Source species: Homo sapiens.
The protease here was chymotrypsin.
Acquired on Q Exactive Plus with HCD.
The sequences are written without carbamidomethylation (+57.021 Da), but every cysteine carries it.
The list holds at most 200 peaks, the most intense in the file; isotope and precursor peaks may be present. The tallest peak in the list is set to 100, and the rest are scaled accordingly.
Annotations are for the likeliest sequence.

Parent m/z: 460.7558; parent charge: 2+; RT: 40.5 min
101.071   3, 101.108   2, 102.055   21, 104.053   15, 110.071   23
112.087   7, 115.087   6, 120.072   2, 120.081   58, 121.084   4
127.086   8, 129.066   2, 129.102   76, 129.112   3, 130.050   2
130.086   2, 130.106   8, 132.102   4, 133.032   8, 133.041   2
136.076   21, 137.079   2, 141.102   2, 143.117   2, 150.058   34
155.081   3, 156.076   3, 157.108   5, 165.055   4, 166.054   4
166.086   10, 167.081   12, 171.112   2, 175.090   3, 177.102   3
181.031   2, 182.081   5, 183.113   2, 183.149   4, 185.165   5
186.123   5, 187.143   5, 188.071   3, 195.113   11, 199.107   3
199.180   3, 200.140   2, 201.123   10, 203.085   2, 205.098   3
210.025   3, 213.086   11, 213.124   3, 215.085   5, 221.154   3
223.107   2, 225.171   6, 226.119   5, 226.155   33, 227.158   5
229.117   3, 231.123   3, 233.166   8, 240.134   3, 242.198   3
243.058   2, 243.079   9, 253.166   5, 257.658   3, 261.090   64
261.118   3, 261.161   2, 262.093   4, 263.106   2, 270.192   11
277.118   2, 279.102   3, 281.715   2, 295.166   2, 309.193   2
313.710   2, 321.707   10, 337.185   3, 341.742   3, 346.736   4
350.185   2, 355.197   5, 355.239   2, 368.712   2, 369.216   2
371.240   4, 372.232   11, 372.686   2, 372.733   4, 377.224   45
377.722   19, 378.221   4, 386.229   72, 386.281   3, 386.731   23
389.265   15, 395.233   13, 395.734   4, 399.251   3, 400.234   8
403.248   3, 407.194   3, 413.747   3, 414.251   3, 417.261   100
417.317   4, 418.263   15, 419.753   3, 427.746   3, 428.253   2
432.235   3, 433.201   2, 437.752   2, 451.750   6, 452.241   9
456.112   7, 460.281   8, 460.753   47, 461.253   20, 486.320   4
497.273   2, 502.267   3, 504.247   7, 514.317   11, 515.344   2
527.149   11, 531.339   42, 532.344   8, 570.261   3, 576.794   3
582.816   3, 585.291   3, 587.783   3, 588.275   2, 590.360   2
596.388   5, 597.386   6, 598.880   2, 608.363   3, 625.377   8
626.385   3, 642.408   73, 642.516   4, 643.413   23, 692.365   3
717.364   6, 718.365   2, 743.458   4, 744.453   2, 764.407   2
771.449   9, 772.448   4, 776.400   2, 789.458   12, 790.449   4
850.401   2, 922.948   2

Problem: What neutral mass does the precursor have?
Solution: Evaluating 2 × (m/z − 1.00728) gives 919.497 Da.

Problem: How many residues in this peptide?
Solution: Length: 7 residues.

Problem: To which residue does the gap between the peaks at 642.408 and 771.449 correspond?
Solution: The residue mass of glutamate (E) is 129.043, which matches the gap of 129.041.

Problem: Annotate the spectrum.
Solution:
y1	150.058
y2	279.102
y3	407.194
y4	504.247
y6	764.407
b2	270.192
b3	417.261
b4	514.317
b4++	257.658
b5	642.408
b5++	321.707
b6	771.449
b6++	386.229
y2-H2O	261.090
b2-NH3	253.166
b3-H2O	399.251
b3-NH3	400.234
b5-NH3	625.377
b6-H2O++	377.224
a1	129.112
a2	242.198
a3	389.265
a4	486.320
a6	743.458
precursor-H2O++	451.750
precursor-NH3++	452.241
precursor++	460.753
int PK	226.155
int IF-CO	233.166
int IF	261.161
int PKE-H2O	337.185
int PKE	355.197
int FPKE	502.267
imm K	101.108
imm E	102.055
imm M	104.053
imm R-NH3	112.087
imm F	120.081
imm F 13C	121.084
int PK 13C	227.158
y2-H2O 13C	262.093
b6-H2O++ 13C	377.722
b6-H2O++ 13C2	378.221
b6++ 13C	386.731
b3 13C	418.263
precursor++ 13C	461.253
b5-NH3 13C	626.385
b5 13C	643.413
b6 13C	772.448

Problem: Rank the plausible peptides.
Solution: {"RIFPKEM": "confident, 99%"}